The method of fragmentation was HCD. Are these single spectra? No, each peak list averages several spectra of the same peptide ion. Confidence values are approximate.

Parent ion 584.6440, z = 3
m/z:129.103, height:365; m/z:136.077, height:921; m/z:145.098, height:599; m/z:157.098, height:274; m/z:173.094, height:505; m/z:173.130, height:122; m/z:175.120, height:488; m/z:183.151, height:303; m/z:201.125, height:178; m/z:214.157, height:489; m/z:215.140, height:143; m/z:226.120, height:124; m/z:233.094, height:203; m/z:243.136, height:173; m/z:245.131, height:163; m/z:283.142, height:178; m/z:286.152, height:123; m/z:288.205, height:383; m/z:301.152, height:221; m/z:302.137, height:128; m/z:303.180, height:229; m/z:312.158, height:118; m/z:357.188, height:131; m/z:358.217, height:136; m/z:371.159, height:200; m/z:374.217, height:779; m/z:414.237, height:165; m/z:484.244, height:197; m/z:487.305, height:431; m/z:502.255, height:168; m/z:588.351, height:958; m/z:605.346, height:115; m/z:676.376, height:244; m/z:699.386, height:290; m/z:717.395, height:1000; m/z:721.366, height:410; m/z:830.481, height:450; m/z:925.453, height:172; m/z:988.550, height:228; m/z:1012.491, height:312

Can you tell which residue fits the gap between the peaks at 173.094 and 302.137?
Subtraction gives 129.043, which matches the residue mass of glutamate (E) (129.043).

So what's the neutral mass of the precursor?
The neutral mass is 1750.910 Da, from (m/z − 1.00728) × 3.

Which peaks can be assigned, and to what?
  175.120 y1
  303.180 y2
  374.217 y3
  487.305 y4
  588.351 y5
  717.395 y6
  830.481 y7
  988.550 y9
  173.094 b2
  302.137 b3
  502.255 b5
  286.152 y2-NH3
  357.188 y3-NH3
  699.386 y6-H2O
  371.159 b4-H2O
  484.244 b5-H2O
  145.098 a2
  173.130 internal SI-CO
  201.125 internal SI
  215.140 internal TL
  243.136 internal LE
  414.237 internal TLAQ
  136.077 immonium Y

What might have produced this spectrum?
#1 TAESIVYSALETLAQR | 99%